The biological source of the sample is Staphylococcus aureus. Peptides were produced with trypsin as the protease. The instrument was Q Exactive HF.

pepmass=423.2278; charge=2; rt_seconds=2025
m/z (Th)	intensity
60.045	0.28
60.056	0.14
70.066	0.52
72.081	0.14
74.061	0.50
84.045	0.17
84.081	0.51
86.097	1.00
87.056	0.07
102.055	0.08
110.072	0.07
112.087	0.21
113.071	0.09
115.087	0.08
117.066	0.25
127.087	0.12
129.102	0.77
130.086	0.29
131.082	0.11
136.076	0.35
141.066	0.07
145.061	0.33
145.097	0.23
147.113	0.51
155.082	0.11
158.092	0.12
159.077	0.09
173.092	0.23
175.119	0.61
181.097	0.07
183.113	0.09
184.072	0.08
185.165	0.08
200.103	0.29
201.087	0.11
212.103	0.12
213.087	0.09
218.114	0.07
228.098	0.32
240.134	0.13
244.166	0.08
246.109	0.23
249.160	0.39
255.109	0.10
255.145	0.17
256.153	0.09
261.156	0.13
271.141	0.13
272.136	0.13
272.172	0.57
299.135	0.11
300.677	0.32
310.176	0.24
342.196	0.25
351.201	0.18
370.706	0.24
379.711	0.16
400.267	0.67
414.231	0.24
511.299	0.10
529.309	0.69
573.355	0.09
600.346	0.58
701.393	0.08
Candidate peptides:
  SGTAEKPR (prob. 99%)
Chemical formula: C34H60N12O13; Monoisotopic mass: 844.4403 Da; Error: +0.9 ppm; Share of listed intensity explained: 60%; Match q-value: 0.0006; Protein: Large ribosomal subunit protein uL18 (rplR, Q99S37); Protein's organism: Staphylococcus aureus; Measured neutral mass: 844.441 Da; Specificity: one end was not made by the enzyme
Interpreted peaks: 175.119: y1 | 272.172: y2 | 400.267: y3 | 529.309: y4 | 600.346: y5 | 300.677: y5++ | 701.393: y6 | 351.201: y6++ | 379.711: y7++ | 145.061: b2 | 246.109: b3 | 158.092: y1-NH3 | 255.145: y2-NH3 | 511.299: y4-H2O | 256.153: y4-H2O++ | 342.196: y6-H2O++ | 370.706: y7-H2O++ | 228.098: b3-H2O | 299.135: b4-H2O | 60.045: a1 | 117.066: a2 | 218.114: a3 | 131.082: int(GT-CO) | 141.066: int(GT-H2O) | 145.097: int(TA-CO) | 155.082: int(TA-H2O) | 159.077: int(GT) | 173.092: int(TA) | 201.087: int(AE) | 70.066: P immonium | 74.061: T immonium | 84.045: E-H2O immonium | 84.081: K-NH3 immonium | 102.055: E immonium | 112.087: R-NH3 immonium